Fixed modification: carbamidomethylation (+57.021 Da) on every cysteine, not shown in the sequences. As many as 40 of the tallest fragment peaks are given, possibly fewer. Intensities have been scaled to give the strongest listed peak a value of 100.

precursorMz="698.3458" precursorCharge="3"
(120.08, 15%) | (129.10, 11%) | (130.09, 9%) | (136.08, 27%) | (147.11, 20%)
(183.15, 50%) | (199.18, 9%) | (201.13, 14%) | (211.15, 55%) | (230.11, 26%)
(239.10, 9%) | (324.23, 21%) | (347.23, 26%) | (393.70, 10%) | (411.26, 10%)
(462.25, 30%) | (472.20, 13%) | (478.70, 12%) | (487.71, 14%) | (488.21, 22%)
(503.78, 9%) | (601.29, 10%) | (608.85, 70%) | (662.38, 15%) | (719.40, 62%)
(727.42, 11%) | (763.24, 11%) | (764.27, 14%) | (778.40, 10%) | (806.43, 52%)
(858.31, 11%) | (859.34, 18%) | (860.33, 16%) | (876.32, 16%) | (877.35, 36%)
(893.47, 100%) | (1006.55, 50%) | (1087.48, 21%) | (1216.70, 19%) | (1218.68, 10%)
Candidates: {"YHM[Oxidation]DNSLPIISSGSEVSLK": "90%"}
Modifications: oxidation on M3
Calculated mass: 2092.0147 Da
Matched intensity: 78%
Bonds covered: 10 of 18
From protein: SHC-transforming protein 4 (SHC4, Q6S5L8)
Stretches of unproven order: Y1-S6, S14-V16, S17-L18
Ions assigned:
893.47 → y9
608.85 → y12^2
719.40 → y7
211.15 → int(LP)
806.43 → y8
1006.55 → y10
183.15 → int(LP-CO)
877.35 → b7
136.08 → imm Y
347.23 → y3
1087.48 → b9
324.23 → int(LPI)
147.11 → y1
1216.70 → y12
859.34 → b7-H2O
860.33 → b7-NH3
662.38 → y6
201.13 → int(SL)
764.27 → b6
487.71 → b8^2
478.70 → b8-H2O^2
129.10 → y1-H2O
411.26 → int(SLPI)
503.78 → y10^2
130.09 → y1-NH3

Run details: The sample was sourced from Homo sapiens. Enzyme used for proteolysis: trypsin. Acquired with HCD fragmentation.